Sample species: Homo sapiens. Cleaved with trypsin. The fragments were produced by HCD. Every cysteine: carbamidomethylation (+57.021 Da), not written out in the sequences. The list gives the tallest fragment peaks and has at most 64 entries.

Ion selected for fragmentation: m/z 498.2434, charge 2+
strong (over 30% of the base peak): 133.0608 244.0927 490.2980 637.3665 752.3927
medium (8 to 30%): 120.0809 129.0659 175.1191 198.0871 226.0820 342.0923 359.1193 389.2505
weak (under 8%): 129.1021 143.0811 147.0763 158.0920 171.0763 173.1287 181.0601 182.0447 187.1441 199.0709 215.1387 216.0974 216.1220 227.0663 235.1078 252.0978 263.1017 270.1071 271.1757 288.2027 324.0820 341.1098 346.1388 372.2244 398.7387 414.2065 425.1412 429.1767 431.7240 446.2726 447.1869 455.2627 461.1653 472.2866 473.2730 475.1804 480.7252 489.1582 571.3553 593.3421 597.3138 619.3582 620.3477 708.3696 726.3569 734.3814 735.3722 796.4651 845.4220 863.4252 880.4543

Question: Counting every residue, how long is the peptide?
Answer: Its length is 8 residues.

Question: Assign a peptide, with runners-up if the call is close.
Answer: DQDFTTLR - 99%

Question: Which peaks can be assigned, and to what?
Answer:
* 175.1191 = y1+
* 288.2027 = y2+
* 389.2505 = y3+
* 490.2980 = y4+
* 637.3665 = y5+
* 752.3927 = y6+
* 880.4543 = y7+
* 244.0927 = b2+
* 359.1193 = b3+
* 158.0920 = y1-NH3+
* 271.1757 = y2-NH3+
* 372.2244 = y3-NH3+
* 472.2866 = y4-H2O+
* 473.2730 = y4-NH3+
* 619.3582 = y5-H2O+
* 734.3814 = y6-H2O+
* 735.3722 = y6-NH3+
* 863.4252 = y7-NH3+
* 431.7240 = y7-H2O++
* 226.0820 = b2-H2O+
* 227.0663 = b2-NH3+
* 341.1098 = b3-H2O+
* 342.0923 = b3-NH3+
* 489.1582 = b4-NH3+
* 216.0974 = a2+
* 187.1441 = TL-CO internal
* 215.1387 = TL internal
* 235.1078 = DF-CO internal
* 263.1017 = DF internal
* 120.0809 = imm. F

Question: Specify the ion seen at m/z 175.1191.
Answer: m/z 175.1191 corresponds to y1+, i.e. the last residue (R), charge 1+.

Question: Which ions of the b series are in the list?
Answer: b2 and b3.

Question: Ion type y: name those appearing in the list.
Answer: y1, y2, y3, y4, y5, y6 and y7.

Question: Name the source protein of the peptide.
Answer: Calpain-13 (CAPN13, Q6MZZ7), residues 18 to 25.